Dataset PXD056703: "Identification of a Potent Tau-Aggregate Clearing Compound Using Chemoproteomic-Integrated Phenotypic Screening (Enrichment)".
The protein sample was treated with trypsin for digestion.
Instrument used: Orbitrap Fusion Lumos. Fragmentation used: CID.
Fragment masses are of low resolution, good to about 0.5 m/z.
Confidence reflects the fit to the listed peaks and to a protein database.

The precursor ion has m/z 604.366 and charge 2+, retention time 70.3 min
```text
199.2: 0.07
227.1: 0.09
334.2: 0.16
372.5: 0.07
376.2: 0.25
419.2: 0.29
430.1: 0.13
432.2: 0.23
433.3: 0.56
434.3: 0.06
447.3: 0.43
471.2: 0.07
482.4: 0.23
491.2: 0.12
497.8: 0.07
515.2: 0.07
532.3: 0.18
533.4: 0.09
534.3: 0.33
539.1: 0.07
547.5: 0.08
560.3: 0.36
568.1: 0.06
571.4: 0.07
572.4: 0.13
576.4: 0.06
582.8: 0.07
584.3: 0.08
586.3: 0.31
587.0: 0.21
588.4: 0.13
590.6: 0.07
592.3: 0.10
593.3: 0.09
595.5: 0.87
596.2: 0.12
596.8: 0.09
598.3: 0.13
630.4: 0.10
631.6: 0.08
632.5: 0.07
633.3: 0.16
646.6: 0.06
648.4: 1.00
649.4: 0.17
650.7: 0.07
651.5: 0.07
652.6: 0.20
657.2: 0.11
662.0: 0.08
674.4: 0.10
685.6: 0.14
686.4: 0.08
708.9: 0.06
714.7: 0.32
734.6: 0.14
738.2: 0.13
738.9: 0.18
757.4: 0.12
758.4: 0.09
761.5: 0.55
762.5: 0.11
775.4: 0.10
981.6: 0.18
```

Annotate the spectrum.
y1 376.2 | y2 433.3 | y3 534.3 | y4 648.4 | y5 761.5 | y7 981.6 | b2 227.1 | b4 447.3 | b5 560.3 | b6 674.4 | b7 775.4 | y4-18 630.4 | b7-18 757.4 | a2 199.2 | a4 419.2 | a5 532.3 | prec-18^2+ 595.5 | y2 M+1 434.3 | y4 M+1 649.4 | y5 M+1 762.5

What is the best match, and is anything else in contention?
ILGYINTGK[TMT6plex]
P(correct): 99%

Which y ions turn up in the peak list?
y1, y2, y3, y4, y5 and y7.

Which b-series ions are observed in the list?
b2, b4, b5, b6 and b7.

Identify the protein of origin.
Aldehyde dehydrogenase, mitochondrial (ALDH2, P05091), residues 370 to 378.